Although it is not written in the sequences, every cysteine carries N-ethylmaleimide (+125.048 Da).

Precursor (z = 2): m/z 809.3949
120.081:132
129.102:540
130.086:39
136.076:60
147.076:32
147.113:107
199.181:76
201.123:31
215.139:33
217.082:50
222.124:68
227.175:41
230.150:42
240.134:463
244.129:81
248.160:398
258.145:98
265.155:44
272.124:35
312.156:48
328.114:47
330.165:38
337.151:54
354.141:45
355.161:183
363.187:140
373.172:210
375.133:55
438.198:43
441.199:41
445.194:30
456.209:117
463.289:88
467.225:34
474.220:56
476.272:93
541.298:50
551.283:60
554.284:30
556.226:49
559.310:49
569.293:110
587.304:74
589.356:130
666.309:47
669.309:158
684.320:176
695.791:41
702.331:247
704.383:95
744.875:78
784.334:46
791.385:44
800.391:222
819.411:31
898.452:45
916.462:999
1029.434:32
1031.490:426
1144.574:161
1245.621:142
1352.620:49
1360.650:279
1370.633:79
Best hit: EKDTLDPDDLLDTK (prob. 99%)
Modifications: none
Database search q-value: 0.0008
From protein: Transthyretin-like protein 16 (ttr-16, P55955)
Cleavage: one end was not made by the enzyme
Peak labels: 916.462 y8, 129.102 y1-H2O, 240.134 b2-H2O, 1031.490 y9, 248.160 y2, 1360.650 y12, 702.331 b6, 800.391 precursor-H2O++, 373.172 b3, 355.161 b3-H2O, 684.320 b6-H2O, 1144.574 y10, 669.309 int. PDDLLD, 1245.621 y11, 363.187 y3, 589.356 y5, 456.209 b4-H2O, 569.293 b5-H2O, 147.113 y1, 258.145 b2, 704.383 y6, 476.272 y4, 244.129 int. KD, 1370.633 b12, 744.875 y13++, 199.181 int. LL-CO, 587.304 b5, 474.220 b4, 217.082 int. DT, 1352.620 b12-H2O, 559.310 a5, 312.156 int. DTL-H2O, 328.114 int. DPD, 898.452 y8-H2O, 230.150 a2, 227.175 int. LL, 441.199 int. LDPD, 130.086 y1-NH3, 330.165 int. DTL, 215.139 int. TL, 1029.434 b9, 819.411 y7, 445.194 int. DTLD, 554.284 int. PDDLL

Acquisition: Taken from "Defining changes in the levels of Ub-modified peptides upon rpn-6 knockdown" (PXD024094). The biological source of the sample is Caenorhabditis elegans. Sample conditions: material: whole worms; genotype: wild type; time: day 5 of adulthood; extract: diGly (K-ε-GG) peptide enrichment; treatment: vector RNAi (control). Digestion of the proteins employed trypsin. Data were collected with HCD fragmentation on Q Exactive HF.